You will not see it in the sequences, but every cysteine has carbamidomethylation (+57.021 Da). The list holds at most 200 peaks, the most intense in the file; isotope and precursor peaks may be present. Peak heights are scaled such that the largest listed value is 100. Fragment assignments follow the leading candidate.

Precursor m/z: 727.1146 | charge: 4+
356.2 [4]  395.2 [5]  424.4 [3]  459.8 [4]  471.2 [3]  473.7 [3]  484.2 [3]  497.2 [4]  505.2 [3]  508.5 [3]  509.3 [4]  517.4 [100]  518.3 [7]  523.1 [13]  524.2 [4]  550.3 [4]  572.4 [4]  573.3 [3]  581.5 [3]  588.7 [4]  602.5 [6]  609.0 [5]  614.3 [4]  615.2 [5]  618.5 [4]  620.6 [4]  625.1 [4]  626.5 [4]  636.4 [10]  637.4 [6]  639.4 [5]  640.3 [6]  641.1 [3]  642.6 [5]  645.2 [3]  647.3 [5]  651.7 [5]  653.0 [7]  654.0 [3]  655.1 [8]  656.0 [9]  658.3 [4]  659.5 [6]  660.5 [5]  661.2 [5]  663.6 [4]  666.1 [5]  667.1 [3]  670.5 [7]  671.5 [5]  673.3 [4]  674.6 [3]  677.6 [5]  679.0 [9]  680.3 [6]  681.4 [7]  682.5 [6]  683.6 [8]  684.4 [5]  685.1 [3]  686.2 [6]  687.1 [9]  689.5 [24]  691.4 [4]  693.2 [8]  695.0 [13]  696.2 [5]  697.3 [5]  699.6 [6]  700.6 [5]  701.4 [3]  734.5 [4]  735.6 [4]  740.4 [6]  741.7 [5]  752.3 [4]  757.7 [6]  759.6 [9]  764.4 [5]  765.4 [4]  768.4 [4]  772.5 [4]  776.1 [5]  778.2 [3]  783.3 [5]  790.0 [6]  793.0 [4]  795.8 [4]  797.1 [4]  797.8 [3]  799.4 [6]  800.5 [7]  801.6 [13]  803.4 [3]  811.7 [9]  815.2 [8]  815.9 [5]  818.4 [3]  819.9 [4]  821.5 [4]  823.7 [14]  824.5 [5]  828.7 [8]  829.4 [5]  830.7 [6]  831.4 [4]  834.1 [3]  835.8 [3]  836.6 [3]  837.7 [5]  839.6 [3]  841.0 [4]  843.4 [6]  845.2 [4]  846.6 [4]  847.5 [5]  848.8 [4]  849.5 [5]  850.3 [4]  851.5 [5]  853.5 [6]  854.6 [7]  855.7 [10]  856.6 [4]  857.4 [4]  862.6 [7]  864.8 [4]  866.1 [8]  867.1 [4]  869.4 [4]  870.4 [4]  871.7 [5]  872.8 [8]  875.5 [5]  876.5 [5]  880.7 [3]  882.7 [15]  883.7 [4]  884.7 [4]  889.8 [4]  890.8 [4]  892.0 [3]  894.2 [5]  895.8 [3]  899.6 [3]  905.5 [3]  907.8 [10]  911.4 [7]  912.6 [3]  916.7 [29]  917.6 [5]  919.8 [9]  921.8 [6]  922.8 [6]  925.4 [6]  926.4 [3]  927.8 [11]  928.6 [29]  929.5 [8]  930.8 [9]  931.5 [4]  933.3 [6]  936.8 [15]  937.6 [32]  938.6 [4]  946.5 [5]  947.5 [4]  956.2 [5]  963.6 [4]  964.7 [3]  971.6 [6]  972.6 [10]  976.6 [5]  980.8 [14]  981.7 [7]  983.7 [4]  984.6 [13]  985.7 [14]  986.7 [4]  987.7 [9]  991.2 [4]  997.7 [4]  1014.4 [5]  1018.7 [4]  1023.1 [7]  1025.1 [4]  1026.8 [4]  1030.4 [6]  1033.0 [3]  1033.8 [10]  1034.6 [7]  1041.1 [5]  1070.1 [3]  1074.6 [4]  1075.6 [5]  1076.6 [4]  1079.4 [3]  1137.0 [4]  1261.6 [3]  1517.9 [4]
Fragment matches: 636.4 [y5] | 936.8 [y8] | 1033.8 [y9] | 517.4 [y9++] | 823.7 [y14++] | 916.7 [y15++] | 980.8 [y16++] | 734.5 [b7] | 847.5 [b8] | 985.7 [b17++] | 907.8 [y15-H2O++] | 695.0 [y12++ or b12++] | 759.6 [y13++ or b13++] | 1034.6 [y9 iso1]
Peptide matches:
  MLSSTTILVQWKEPEEPN[Deamidated]GQIQGYR [0.90]
Molecular formula: C128H201N33O42S; Monoisotopic mass: 2904.4328 Da; Precursor error: -1.2 ppm; Explained intensity: 20%; Bond coverage: 8 of 24; Order taken from the database: M1-I7, K12-E16, N18-Q20, I21-R25

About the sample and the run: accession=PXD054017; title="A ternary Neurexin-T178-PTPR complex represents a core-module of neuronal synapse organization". The study's record names Mus musculus and Rattus norvegicus. Recorded for this sample: material: brain membrane fraction; treatment: affinity purification with anti-NRX1-3; method: Orbitrap Elite, CID top10. Digest: trypsin. Acquired with CID fragmentation. The fragment scans are low resolution (about ±0.5 m/z).